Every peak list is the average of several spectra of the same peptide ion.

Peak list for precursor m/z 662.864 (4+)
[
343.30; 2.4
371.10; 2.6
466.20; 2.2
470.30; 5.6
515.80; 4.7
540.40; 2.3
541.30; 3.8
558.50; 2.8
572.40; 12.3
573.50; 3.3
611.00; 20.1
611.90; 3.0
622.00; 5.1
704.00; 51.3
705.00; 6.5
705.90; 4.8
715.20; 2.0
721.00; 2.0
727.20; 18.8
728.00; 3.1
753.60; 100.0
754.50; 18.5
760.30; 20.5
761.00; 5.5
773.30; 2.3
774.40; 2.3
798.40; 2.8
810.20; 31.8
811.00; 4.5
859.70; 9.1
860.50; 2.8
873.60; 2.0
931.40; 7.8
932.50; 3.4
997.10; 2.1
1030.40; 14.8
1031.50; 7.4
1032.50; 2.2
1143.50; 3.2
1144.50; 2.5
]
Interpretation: AADIVADAGM(ox)VIVSVPIHVTEQVIGK, 0.99
Chemical formula: C117H198N30O37S
Monoisotopic mass: 2647.4255 Da
Matched intensity: 80%
Taxon: Escherichia coli
Fragment annotation: b4 = 371.10, b5 = 470.30, b6 = 541.30, b12²⁺ = 572.40, y11²⁺ = 611.00, y13²⁺ = 704.00, b8 or y21³⁺ = 727.20, y14²⁺ = 753.60, y22³⁺ = 760.30, y7 = 774.40, y15²⁺ = 810.20, y16²⁺ = 859.70, y8 = 873.60, b10 = 931.40, b10+i = 932.50, y19²⁺ = 997.10, b11 = 1030.40, b11+i = 1031.50, b12 = 1143.50, b12+i = 1144.50

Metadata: Sample source (organism): Escherichia coli. The fragments were produced by CID. MS2 resolution: low (0.5 m/z tolerance).